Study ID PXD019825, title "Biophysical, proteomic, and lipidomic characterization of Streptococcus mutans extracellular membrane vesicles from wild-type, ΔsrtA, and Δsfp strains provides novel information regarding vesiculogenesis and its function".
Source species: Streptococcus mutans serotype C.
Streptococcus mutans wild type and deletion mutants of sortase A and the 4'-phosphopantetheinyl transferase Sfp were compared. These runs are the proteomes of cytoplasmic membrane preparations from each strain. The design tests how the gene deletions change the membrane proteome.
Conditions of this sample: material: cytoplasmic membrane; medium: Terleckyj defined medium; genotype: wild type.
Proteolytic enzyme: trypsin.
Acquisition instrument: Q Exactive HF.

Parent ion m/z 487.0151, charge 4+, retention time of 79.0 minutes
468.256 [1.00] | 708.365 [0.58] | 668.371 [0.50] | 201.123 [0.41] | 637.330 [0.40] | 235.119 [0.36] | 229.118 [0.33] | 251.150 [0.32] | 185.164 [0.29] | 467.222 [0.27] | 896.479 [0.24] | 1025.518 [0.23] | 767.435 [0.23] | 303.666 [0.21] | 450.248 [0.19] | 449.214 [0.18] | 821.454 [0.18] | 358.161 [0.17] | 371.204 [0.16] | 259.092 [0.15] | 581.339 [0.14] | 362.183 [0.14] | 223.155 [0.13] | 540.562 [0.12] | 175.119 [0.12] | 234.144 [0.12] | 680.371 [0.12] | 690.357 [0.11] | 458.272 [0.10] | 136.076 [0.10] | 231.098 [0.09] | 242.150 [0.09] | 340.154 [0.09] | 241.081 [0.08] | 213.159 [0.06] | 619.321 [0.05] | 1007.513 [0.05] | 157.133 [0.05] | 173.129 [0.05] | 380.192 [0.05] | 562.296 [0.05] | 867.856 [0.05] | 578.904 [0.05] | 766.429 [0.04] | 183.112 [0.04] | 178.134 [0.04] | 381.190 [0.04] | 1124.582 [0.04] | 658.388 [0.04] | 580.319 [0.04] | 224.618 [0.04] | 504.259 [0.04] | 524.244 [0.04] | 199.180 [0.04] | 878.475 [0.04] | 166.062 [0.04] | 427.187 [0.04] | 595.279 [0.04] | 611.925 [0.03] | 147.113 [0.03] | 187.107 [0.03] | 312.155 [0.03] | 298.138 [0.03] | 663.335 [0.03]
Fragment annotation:
mz,ion
147.11,y(1) +K
234.14,y(2) +S
371.20,y(3) +H
468.26,y(4) +P
581.34,y(5) +L
668.37,y(6) +S
767.44,y(7) +V
896.48,y(8) +E
1025.52,y(9) +E
1124.58,y(10) +V
251.15,b(2) +HL
380.19,b(3) +E
467.22,b(4) +S
637.33,b(6) +LG
708.37,b(7) +A
821.45,b(8) +I
450.25,y(4)-H2O
878.48,y(8)-H2O
1007.51,y(9)-H2O
504.26,y(9)-H2O++
362.18,b(3)-H2O
449.21,b(4)-H2O
562.30,b(5)-H2O
619.32,b(6)-H2O
690.36,b(7)-H2O
223.16,a(2)
680.37,a(7)
173.13,int. SL-CO
183.11,int. SL-H2O
185.16,int. IV-CO
187.11,int. VS
201.12,int. SL
213.16,int. IV
229.12,int. VE
231.10,int. EE-CO
235.12,int. PH
241.08,int. EE-H2O
242.15,int. LGA
259.09,int. EE
358.16,int. VEE
Proposed peptides:
#1 HLESLGAIVEEVSLPHSK - near certain, 99%
Modified residues: none | Chemical formula: C86H141N23O28 | Calculated mass: 1944.0316 Da | Intensity explained: 84% | Cleavages seen: 15 of 17